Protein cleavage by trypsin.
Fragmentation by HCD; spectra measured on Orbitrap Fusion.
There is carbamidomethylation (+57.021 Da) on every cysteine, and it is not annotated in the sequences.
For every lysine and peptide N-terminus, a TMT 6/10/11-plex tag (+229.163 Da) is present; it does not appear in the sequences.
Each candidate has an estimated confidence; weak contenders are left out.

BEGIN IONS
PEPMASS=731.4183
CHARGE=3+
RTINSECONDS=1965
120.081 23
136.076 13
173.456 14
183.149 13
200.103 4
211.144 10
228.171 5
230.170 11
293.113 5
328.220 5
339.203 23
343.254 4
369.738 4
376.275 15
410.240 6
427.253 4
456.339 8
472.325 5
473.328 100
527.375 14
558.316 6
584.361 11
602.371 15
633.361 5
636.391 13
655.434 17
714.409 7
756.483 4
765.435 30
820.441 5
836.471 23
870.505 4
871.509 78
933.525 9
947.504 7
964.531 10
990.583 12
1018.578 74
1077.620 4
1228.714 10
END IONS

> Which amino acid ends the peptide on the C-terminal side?
Lysine (K)

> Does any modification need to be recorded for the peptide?
No, none to report.

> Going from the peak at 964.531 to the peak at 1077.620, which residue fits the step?
Difference 113.089, in line with leucine or isoleucine (L/I) (residue mass 113.084).

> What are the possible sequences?
LLAQTDFPLQAYEPK 99%

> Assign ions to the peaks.
120.081 -> Imm-F | 136.076 -> Imm-Y | 183.149 -> int PL-CO | 200.103 -> int AQ | 211.144 -> int PL | 230.170 -> intact tag | 293.113 -> int YE | 339.203 -> int PLQ | 343.254 -> b1 | 376.275 -> y1 | 410.240 -> int PLQA | 456.339 -> b2 | 473.328 -> y2 | 527.375 -> b3 | 584.361 -> y3-H2O | 602.371 -> y3 | 655.434 -> b4 | 756.483 -> b5 | 765.435 -> y4 | 836.471 -> y5 | 871.509 -> b6 | 947.504 -> y6-NH3 | 964.531 -> y6 | 990.583 -> a7 | 1018.578 -> b7 | 1077.620 -> y7 | 1228.714 -> b9

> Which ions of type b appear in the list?
b1, b2, b3, b4, b5, b6, b7 and b9.

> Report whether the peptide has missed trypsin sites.
No missed sites.

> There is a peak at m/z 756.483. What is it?
m/z 756.483 corresponds to b5, i.e. the first 5 residues (LLAQT), charge 1+.

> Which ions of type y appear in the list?
y1, y2, y3, y4, y5, y6 and y7.